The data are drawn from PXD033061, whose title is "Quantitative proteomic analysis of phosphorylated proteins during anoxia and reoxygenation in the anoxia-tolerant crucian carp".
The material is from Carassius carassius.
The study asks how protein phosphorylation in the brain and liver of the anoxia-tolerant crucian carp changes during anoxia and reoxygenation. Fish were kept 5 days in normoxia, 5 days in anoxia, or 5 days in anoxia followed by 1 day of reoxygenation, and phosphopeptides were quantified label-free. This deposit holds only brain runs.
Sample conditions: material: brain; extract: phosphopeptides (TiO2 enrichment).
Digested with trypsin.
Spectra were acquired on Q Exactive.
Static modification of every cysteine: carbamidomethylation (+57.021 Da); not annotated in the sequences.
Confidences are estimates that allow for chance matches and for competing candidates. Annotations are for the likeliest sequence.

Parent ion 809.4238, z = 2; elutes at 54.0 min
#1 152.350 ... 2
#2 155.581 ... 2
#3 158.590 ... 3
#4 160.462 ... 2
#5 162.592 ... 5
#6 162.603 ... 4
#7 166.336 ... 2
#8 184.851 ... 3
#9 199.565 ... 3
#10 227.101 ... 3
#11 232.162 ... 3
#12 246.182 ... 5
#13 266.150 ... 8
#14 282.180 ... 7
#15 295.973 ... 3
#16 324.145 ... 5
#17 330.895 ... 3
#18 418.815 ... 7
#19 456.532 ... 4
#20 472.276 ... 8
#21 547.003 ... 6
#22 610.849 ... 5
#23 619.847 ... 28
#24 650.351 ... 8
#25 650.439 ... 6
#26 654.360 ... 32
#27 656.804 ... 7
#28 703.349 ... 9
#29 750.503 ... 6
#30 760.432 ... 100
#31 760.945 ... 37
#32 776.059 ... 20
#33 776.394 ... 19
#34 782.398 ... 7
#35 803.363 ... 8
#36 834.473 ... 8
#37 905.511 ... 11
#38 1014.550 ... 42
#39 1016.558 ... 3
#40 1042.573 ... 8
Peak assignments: int. PE = 227.10 | y2+ = 246.18 | b3-H3PO4+ = 282.18 | y4+ = 472.28 | y11-H2O++ = 610.85 | y11++ = 619.85 | y12-H3PO4++ = 654.36 | y12++ = 703.35 | prec-H3PO4++ = 760.43 | y7+ = 834.47 | y8+ = 905.51 | y9+ = 1042.57
Best hit: VLS(ph)PVHAFSKPEVK
Confidence: 0.99
Formula: C72H117N18O22P
Theoretical neutral mass: 1616.8327 Da
Precursor error: +0.2 ppm
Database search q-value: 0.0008
Source protein: Protein AHNAK2 (LOC113057207, A0A6P6L6M2)
Neutral mass: 1616.833 Da
Stretches of unproven order: V1-L2, P4-V5, F8-K10, P11-E12, V13-K14